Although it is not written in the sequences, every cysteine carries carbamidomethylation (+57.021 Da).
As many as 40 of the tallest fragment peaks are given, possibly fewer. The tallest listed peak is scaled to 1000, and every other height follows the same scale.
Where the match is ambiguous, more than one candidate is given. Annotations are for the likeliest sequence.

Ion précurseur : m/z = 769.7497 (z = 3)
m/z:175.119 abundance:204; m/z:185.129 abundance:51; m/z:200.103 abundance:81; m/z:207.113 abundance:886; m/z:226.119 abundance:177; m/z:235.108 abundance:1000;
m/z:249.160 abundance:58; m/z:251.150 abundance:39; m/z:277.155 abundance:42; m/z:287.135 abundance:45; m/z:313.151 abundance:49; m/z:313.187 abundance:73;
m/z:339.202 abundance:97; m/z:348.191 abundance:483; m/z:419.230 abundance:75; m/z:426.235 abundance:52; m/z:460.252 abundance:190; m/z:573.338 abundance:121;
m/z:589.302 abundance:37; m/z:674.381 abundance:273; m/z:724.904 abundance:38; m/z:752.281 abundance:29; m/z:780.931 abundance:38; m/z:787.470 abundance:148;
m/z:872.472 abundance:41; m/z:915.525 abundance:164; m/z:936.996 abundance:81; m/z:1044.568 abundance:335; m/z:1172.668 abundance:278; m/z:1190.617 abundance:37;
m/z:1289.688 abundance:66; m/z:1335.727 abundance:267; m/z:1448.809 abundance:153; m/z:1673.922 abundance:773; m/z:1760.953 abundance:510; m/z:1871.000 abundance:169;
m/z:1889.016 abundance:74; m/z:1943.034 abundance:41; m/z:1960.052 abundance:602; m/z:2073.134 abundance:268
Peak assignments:
175.119  y1
460.252  y4
573.338  y5
674.381  y6
787.470  y7
915.525  y8
1044.568  y9
1172.668  y10
1335.727  y11
1448.809  y12
724.904  y12^2+
1673.922  y14
1760.953  y15
1889.016  y16
1960.052  y17
2073.134  y18
235.108  b2
348.191  b3
419.230  b4
872.472  y15-NH3^2+
1871.000  y16-H2O
1943.034  y17-NH3
207.113  a2
185.129  int LA
200.103  int AQ
226.119  int PQ
249.160  int YL-CO
277.155  int YL
287.135  int AQS
313.151  int QSP
313.187  int LAQ
339.202  int PQL
426.235  int SPQL
Proposed peptide: AYLAQSPQLYKEQLTLGLDR [99%]
Modifications: none; Molecular formula: C104H167N27O32; Error: +0.1 ppm; Explained intensity: 96%; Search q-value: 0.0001; Protein: Aspartate--tRNA(Asp) ligase (aspS1, A0A060HLS2); Stretches of unproven order: A1-Y2, P7-Q8, G17-D19

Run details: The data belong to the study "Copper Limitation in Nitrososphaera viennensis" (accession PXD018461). The material is from Nitrososphaera viennensis EN76. Experimental condition: strain: EN76; material: cells; treatment: copper limitation (TETA chelator); time: 13 days; extract: TRIzol protein extract. Proteins were cut into peptides with trypsin. MS instrument: Q Exactive Plus. Note that fragments of known charge are reported as if singly charged.